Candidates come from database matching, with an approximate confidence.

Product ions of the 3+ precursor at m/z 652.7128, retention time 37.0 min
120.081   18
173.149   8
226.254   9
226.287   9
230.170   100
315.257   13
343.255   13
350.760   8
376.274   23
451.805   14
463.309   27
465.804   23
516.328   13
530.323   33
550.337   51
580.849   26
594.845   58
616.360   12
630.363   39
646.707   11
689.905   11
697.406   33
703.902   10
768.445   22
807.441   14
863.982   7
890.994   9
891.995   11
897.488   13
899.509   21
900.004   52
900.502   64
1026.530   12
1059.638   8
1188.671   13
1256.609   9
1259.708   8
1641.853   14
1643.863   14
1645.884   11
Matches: {"(tmt)-IK(tmt)TEEEAFSSK(tmt)": "confident"}
PTMs: a TMT 6/10/11-plex tag on the N-terminus, a TMT 6/10/11-plex tag on K2 and a TMT 6/10/11-plex tag on K11 | Matched intensity: 65% | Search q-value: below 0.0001 | Protein match: DCN1-like protein 4 (DCUN1D4, Q92564) | Position in protein: 94-104 | Protein's organism: Homo sapiens | Order taken from the database: T3-E4
Explained peaks: 120.081 imm. F, 230.170 whole tag, 315.257 a1, 343.255 b1, 350.760 b2²⁺, 376.274 y1, 463.309 y2, 465.804 b4²⁺, 530.323 b5²⁺, 550.337 y3, 594.845 b6²⁺, 630.363 b7²⁺, 646.707 precursor-H2O³⁺, 697.406 y4, 703.902 b8²⁺, 768.445 y5, 807.441 y10²⁺, 897.488 y6, 1026.530 y7, 1059.638 b5, 1188.671 b6, 1256.609 y9, 1259.708 b7

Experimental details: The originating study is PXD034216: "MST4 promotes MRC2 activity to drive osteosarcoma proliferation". The biological material was derived from Homo sapiens. The sample: strain: SaOS-2; material: osteosarcoma cells; tmt mix: MST4 overexpression and empty vector control, three replicates each. The digesting enzyme was trypsin. MS2 spectra: HCD, acquired on Orbitrap Fusion.